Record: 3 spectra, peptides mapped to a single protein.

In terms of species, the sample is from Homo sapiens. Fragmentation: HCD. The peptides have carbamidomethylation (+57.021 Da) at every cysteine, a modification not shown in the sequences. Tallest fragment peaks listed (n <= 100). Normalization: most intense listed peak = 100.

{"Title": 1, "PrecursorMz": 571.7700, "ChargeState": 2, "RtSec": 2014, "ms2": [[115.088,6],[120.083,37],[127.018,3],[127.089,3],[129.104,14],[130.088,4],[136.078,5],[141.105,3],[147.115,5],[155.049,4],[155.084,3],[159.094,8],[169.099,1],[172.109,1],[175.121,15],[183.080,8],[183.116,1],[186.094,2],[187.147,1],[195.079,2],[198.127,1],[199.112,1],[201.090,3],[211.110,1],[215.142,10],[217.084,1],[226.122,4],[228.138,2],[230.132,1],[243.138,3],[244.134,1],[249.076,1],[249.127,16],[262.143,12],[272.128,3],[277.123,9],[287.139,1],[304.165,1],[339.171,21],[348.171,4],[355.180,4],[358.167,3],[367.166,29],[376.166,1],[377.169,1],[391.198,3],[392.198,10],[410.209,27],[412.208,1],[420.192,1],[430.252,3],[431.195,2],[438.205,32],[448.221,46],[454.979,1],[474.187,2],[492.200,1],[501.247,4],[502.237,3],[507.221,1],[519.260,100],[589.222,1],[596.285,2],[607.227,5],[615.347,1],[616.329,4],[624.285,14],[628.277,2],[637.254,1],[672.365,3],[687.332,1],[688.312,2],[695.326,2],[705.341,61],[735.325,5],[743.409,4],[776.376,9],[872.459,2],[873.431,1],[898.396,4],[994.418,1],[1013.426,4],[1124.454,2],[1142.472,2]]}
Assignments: 175.121 (y1 +R); 304.165 (y2 +E); 391.198 (y3 +S); 448.221 (y4 +G); 519.260 (y5 +A); 705.341 (y6 +W); 776.376 (y7 +A); 873.431 (y8 +P); 367.166 (b4); 438.205 (b5 +A); 624.285 (b6 +W); 695.326 (b7 +A); 287.139 (y2-17); 431.195 (y4-17); 501.247 (y5-18); 502.237 (y5-17); 687.332 (y6-18); 688.312 (y6-17); 195.079 (b2-18); 420.192 (b5-18); 735.325 (b8-17); 339.171 (a4); 410.209 (a5); 127.089 (GP-28 internal); 141.105 (PA-28 internal); 155.084 (GP internal); 169.099 (PA internal); 217.084 (SE internal); 226.122 (GPA internal); 355.180 (PAW internal); 159.094 (imm. W)
ID: [Gln->pyro-Glu]-QTGPAWAGSER (prob. 0.99)

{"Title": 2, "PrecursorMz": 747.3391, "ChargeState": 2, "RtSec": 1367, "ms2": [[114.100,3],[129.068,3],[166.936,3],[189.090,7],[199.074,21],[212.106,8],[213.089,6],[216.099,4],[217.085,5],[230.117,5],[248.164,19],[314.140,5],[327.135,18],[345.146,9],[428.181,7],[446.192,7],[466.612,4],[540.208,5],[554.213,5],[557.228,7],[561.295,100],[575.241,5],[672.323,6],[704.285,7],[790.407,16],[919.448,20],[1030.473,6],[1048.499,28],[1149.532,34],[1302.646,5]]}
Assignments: 248.164 (y2 +TK); 561.295 (y5 +PSE); 790.407 (y7 +TQ); 919.448 (y8 +E); 1048.499 (y9 +E); 1149.532 (y10 +T); 217.085 (b2 +DT); 345.146 (b3 +Q); 446.192 (b4 +T); 575.241 (b5 +E); 704.285 (b6 +E); 672.323 (y6-17); 1030.473 (y9-18); 199.074 (b2-18); 327.135 (b3-18); 428.181 (b4-18); 557.228 (b5-18); 189.090 (a2); 212.106 (TQ-18 internal); 230.117 (TQ internal); 314.140 (PSE internal)
ID: DTQTEETQPSETK (prob. 0.99)

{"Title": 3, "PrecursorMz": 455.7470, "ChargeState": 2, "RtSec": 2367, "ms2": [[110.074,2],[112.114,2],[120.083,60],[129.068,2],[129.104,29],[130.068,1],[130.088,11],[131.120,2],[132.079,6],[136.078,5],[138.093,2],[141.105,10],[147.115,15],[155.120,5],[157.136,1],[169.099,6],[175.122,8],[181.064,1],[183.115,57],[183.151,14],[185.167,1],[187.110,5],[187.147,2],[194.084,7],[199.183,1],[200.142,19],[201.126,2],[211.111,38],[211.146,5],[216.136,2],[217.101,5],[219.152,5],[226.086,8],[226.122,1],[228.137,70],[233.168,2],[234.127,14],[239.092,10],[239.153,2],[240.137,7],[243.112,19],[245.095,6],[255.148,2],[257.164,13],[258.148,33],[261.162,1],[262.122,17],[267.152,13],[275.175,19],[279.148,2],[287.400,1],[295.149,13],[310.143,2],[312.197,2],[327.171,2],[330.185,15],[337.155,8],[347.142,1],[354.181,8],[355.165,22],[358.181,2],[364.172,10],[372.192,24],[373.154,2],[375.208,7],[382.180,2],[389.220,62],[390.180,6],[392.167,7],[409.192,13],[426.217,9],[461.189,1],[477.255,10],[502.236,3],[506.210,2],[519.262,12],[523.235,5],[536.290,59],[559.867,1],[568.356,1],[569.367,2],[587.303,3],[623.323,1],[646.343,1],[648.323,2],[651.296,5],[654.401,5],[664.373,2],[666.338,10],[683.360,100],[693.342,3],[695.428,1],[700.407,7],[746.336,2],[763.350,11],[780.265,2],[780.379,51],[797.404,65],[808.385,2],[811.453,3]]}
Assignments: 147.115 (y1 +K); 275.175 (y2 +Q); 389.220 (y3 +N); 536.290 (y4 +F); 683.360 (y5 +F); 797.404 (y6 +N); 228.137 (b2 +LN); 375.208 (b3 +F); 129.104 (y1-18); 130.088 (y1-17); 257.164 (y2-18); 258.148 (y2-17); 372.192 (y3-17); 519.262 (y4-17); 666.338 (y5-17); 780.379 (y6-17); 211.111 (b2-17); 358.181 (b3-17); 200.142 (a2); 234.127 (NF-28 internal); 243.112 (NQ internal); 262.122 (NF internal); 267.152 (FF-28 internal); 295.149 (FF internal); 390.180 (FNQ internal); 409.192 (NFF internal); 523.235 (NFFN internal); 120.083 (imm. F)
ID: LNFFNQK (prob. 0.99)

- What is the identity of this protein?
  Eukaryotic translation initiation factor 2 subunit 2 (EIF2S2, P20042).

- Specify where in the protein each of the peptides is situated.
  DTQTEETQPSETK (30-42), LNFFNQK (73-79), QTGPAWAGSER (162-172).

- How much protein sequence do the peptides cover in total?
  31 of 333 residues, which is 9%.